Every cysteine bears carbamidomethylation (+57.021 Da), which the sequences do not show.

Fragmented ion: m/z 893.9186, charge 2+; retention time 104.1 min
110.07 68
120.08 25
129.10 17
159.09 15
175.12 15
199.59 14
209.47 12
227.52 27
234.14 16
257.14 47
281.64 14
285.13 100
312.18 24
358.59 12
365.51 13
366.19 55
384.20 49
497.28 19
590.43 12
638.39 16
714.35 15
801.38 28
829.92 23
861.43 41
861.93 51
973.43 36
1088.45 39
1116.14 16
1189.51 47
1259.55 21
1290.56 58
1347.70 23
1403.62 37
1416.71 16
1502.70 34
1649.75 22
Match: HFVITTN[Deamidated]GDSGEFFSK, near certain
Modified residues: deamidation on N7
Calculated monoisotopic mass: 1785.8210 Da
Mass error: +0.9 ppm
Backbone bonds with an ion: 11 of 15
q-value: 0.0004
Source protein: MIOREX complex component 9 (MRX9, Q07349)
Measured neutral mass: 1785.823 Da
Stretches of unproven order: G8-D9, G11-E12, S15-K16
Ions assigned:
110.07 68 imm H
120.08 25 imm F
129.10 17 y1-H2O
159.09 15 unknown
175.12 15 unknown
199.59 14 unknown
209.47 12 unknown
227.52 27 unknown
234.14 16 y2
257.14 47 a2
281.64 14 unknown
285.13 100 b2
312.18 24 unknown
358.59 12 unknown
365.51 13 unknown
366.19 55 b3-H2O
384.20 49 b3
497.28 19 b4
590.43 12 unknown
638.39 16 unknown
714.35 15 y6
801.38 28 y7
829.92 23 unknown
861.43 41 unknown
861.93 51 unknown
973.43 36 y9
1088.45 39 y10
1116.14 16 unknown
1189.51 47 y11
1259.55 21 b12
1290.56 58 y12
1347.70 23 unknown
1403.62 37 y13
1416.71 16 unknown
1502.70 34 y14
1649.75 22 y15

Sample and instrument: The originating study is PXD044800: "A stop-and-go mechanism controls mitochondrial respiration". The specimen is from Saccharomyces cerevisiae. Sample details: material: mitochondria. Enzyme: trypsin. Recorded on Orbitrap Exploris 480.